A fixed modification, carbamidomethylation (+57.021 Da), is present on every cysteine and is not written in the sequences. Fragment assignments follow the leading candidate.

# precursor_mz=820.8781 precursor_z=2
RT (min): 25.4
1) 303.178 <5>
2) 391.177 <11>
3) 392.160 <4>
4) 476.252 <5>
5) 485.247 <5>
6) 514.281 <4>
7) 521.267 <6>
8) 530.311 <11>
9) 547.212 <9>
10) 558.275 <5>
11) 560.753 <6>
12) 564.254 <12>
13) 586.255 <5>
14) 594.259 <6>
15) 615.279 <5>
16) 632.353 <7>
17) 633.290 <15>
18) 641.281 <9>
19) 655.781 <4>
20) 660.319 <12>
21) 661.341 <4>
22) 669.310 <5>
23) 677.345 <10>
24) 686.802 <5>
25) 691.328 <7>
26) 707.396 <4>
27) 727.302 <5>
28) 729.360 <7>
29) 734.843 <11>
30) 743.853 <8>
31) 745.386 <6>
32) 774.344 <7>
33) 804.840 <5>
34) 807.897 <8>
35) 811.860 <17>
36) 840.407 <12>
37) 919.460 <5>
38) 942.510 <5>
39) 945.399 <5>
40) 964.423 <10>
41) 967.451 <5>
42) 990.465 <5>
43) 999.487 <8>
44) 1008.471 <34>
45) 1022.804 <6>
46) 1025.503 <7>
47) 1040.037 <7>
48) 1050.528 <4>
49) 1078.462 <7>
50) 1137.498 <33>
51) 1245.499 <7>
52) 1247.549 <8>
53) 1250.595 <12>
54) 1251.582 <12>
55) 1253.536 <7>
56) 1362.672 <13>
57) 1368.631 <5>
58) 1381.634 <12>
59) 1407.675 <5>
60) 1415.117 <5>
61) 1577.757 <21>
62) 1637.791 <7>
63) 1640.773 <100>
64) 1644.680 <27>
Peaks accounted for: y2+ +QR = 303.178, y4+ +NL = 530.311, y5+ +M(ox) = 677.345, y6+ +Y = 840.407, y8+ +AN(-nh3) = 1008.471, y9+ +E = 1137.498, y10+ +L = 1250.595, b6+ = 633.290, b9+ +AN(-nh3)Y = 964.423, y5-NH3+ = 660.319, y9-NH3++ = 560.753, b6-H2O+ = 615.279, parent-H2O++ = 811.860
Candidate: AGDFLEAN(-nh3)YM(ox)NLQR (40%)
Measured neutral mass: 1639.742 Da

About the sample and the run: Sample: Homo sapiens. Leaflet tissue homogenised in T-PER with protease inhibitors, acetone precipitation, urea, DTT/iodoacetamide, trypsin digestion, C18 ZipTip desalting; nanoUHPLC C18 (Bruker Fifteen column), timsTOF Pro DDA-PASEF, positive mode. Digestion of the proteins employed trypsin.